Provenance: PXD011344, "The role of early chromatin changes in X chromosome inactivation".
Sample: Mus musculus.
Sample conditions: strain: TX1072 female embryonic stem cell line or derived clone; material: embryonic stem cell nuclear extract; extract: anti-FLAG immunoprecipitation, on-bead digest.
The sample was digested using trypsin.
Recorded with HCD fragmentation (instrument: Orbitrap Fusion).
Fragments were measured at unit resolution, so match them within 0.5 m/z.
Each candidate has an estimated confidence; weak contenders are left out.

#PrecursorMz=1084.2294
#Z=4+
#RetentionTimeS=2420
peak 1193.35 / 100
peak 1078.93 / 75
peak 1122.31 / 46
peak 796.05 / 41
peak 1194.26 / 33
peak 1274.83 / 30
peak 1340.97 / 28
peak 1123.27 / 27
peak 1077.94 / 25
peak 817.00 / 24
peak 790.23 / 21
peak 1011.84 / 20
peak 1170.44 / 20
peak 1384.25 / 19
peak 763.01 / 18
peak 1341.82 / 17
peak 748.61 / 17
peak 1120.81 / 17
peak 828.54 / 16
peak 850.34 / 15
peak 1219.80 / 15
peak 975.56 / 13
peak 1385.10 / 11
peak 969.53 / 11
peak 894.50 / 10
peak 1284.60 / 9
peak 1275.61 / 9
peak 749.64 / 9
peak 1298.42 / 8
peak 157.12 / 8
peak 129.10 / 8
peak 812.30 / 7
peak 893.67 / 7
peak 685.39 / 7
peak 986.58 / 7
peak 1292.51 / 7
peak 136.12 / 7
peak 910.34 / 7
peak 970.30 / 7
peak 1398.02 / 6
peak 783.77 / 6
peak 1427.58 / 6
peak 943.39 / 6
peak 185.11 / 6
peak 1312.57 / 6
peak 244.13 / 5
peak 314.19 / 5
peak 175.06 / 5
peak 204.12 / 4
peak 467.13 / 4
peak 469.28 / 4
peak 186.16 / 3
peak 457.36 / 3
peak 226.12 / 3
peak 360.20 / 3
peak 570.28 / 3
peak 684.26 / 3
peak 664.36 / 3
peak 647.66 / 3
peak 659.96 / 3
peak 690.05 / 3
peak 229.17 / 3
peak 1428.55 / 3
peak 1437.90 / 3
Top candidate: ALEETEEDHEEDPMMYPEMELESEKENKEQSQPKPK, probability 90%
Modifications: none | Monoisotopic mass: 4332.8872 Da | Mass error: +0.3 ppm | Matched intensity: 40% | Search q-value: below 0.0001 | Organism: Mus musculus | Residues whose order the peaks leave open: A1-L2, E4-D12, P17-E29, S31-Q32, P33-K34, P35-K36
Fragment assignments: 129.10 -> y1-H2O, 136.12 -> Y immonium, 157.12 -> a2, 185.11 -> b2, 226.12 -> y2-H2O, 244.13 -> y2, 314.19 -> b3, 469.28 -> y4, 684.26 -> y6, 763.01 -> b13++, 796.05 -> y20+++, 812.30 -> y7, 828.54 -> b14++, 850.34 -> y21+++, 975.56 -> b16++, 1193.35 -> y20++, 1274.83 -> y21++, 1284.60 -> a11, 1340.97 -> y33+++, 1384.25 -> y34+++, 1427.58 -> b12, 1428.55 -> b12 13C